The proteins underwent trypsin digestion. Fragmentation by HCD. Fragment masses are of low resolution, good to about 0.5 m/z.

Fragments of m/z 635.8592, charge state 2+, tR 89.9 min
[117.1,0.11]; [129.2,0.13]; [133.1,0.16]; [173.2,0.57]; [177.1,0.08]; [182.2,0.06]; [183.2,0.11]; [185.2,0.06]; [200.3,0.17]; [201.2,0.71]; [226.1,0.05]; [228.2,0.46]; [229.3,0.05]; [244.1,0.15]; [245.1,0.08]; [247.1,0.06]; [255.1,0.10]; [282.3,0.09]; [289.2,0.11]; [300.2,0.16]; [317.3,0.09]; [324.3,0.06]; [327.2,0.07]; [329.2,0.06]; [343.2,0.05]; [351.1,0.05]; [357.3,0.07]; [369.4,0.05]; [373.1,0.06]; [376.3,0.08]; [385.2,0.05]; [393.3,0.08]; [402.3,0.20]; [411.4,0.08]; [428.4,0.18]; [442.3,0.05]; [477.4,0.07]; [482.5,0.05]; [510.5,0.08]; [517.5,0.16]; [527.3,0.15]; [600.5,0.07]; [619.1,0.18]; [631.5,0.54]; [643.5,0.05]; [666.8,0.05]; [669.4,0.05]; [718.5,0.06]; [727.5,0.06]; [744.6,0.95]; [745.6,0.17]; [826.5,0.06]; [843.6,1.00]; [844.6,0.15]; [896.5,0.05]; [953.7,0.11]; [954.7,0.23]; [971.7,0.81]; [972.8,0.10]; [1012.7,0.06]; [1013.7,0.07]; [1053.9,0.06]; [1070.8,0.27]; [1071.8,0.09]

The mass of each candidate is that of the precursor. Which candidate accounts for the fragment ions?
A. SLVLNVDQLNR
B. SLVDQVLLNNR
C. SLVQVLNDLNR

SLVQVLNDLNR, labeled C. The matched b and y ions number 9 for A, 6 for B and 13 for C.

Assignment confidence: near certain
Interpreted peaks: 843.6 -> y(7) | 744.6 -> y(6) | 971.7 -> y(8) | 201.2 -> b(2) | 173.2 -> a(2) | 631.5 -> y(5) | 1070.8 -> y(9) | 954.7 -> a(9) or y(8)-NH3 | 402.3 -> y(3) | 428.4 -> b(4) | 745.6 -> y(6) isotope | 517.5 -> y(4) | 300.2 -> b(3) | 844.6 -> y(7) isotope | 289.2 -> y(2) | 953.7 -> y(8)-H2O | 183.2 -> b(2)-H2O | 972.8 -> y(8) isotope | 1071.8 -> y(9) isotope | 282.3 -> b(3)-H2O | 411.4 -> b(4)-NH3 | 510.5 -> b(5)-NH3 | 826.5 -> y(7)-NH3 | 373.1 -> y(6)++ | 727.5 -> y(6)-NH3